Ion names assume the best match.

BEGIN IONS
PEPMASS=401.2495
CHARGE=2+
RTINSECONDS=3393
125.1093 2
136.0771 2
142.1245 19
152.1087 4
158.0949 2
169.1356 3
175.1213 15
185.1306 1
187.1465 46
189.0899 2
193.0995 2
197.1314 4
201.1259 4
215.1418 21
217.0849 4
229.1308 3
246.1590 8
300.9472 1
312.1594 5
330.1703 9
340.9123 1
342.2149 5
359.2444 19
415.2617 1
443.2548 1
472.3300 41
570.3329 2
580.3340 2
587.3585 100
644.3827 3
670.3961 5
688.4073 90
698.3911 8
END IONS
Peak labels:
y1+ +R	175.1213
y2+ +A	246.1590
y3+ +I	359.2444
y4+ +I	472.3300
y5+ +D	587.3585
y6+ +T	688.4073
b2+ +IT	215.1418
b3+ +D	330.1703
b4+ +I	443.2548
y1-NH3+	158.0949
y2-NH3+	229.1308
y3-NH3+	342.2149
y5-NH3+	570.3329
y6-H2O+	670.3961
b2-H2O+	197.1314
b3-H2O+	312.1594
a2+	187.1465
a4+	415.2617
internal-IA	185.1306
internal-TD-CO	189.0899
internal-TD	217.0849
Potential peptides:
1. ITDIIAR, 50%
2. ITDILAR, 50%

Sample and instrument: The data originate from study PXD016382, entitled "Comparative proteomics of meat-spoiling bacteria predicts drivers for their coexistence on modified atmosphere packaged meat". The sample: material: bacterial cells; medium: meat simulation medium; time: exponential growth phase. The peptides result from digestion with trypsin. These are HCD spectra acquired on Q Exactive HF-X.